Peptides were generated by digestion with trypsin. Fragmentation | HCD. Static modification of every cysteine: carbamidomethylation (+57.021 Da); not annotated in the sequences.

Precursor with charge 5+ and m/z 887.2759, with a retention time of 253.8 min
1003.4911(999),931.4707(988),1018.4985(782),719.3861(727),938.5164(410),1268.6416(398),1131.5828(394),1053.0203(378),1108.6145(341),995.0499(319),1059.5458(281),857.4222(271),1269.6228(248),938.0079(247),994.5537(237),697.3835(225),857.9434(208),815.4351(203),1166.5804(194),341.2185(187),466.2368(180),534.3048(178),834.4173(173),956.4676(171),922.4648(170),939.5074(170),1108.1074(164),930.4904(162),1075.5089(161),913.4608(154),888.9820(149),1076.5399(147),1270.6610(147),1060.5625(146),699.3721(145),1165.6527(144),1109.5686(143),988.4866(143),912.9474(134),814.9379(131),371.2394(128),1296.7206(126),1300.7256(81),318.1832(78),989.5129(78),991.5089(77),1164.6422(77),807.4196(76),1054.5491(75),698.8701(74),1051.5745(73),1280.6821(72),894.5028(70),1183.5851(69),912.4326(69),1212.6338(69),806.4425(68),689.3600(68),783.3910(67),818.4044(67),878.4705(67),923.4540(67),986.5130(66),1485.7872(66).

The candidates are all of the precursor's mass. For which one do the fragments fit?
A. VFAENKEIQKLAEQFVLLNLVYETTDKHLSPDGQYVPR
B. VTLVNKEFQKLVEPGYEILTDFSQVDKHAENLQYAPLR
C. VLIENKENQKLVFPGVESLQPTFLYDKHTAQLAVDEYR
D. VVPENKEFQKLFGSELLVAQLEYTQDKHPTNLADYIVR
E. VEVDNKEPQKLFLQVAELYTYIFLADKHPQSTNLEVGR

A, i.e. VFAENKEIQKLAEQFVLLNLVYETTDKHLSPDGQYVPR. Matched b and y ions by option: 25 for A, 1 for B, 0 for C, 0 for D and 1 for E.

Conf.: very likely
Interpreted peaks:
1003.4911,y(17)++
931.4707,b(8)
1018.4985,y(9)
719.3861,y(6)
938.5164,b(16)++ iso1
1268.6416,y(11)
1131.5828,y(10)
1053.0203,y(18)++
1108.6145,b(19)++ iso1
995.0499,b(17)++ iso1
1059.5458,b(9)
857.4222,y(15)++
938.0079,b(16)++
994.5537,b(17)++
815.4351,b(14)++ iso1
1166.5804,y(20)++
341.2185,internal LLN
466.2368,y(8)++
534.3048,y(4)
834.4173,y(7)
1108.1074,b(19)++
913.4608,b(8)-H2O
1270.6610,y(22)-H2O++
1109.5686,y(19)++
912.9474,y(16)-H2O++
814.9379,b(14)++
371.2394,y(3)
1300.7256,b(11)
318.1832,b(3)
1164.6422,b(20)++
698.8701,y(12)++
689.3600,b(6)
818.4044,b(7)